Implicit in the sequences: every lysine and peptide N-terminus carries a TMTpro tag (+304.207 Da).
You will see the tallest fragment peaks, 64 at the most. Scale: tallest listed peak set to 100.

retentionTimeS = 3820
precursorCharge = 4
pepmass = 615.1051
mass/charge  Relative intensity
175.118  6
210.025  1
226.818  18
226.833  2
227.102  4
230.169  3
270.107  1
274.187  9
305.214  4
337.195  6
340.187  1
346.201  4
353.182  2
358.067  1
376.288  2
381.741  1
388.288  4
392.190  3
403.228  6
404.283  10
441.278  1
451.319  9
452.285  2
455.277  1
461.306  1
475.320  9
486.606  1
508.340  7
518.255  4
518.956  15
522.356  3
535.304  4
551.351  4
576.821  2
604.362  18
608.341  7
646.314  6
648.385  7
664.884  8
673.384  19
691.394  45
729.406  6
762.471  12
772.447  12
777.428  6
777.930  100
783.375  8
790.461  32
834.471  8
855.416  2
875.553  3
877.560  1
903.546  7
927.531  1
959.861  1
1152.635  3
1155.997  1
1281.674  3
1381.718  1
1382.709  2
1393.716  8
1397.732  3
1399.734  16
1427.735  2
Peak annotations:
y10++: 777.930
b4+: 691.394
b5+: 790.461
b4-H2O+: 673.384
b3+: 604.362
y10+++: 518.956
a5+: 762.471
b5-H2O+: 772.447
b1+: 404.283
y2+: 274.187
b2+: 475.320
y11++: 834.471
y6+: 783.375
y8++: 664.884
y7++: 608.341
b6+: 903.546
y5+: 646.314
y9++: 729.406
y1+: 175.118
y3+: 403.228
PE internal: 227.102
whole tag: 305.214
y4+: 518.255
y6++: 392.190
a6+: 875.553
a1+: 376.288
y9+++: 486.606
IPE internal: 340.187
Suggested sequence: VAESVIPEIKHQDEVR 0.99
Modified residues: only the fixed ones
Calculated monoisotopic mass: 2456.3884 Da
Mass error: +1.2 ppm
Cleavages seen: 15 of 15
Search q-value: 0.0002
Precursor neutral mass: 2456.391 Da
Residues the ladder does not order: none

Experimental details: Peptides were produced with trypsin as the protease. Measured on Orbitrap Fusion Lumos.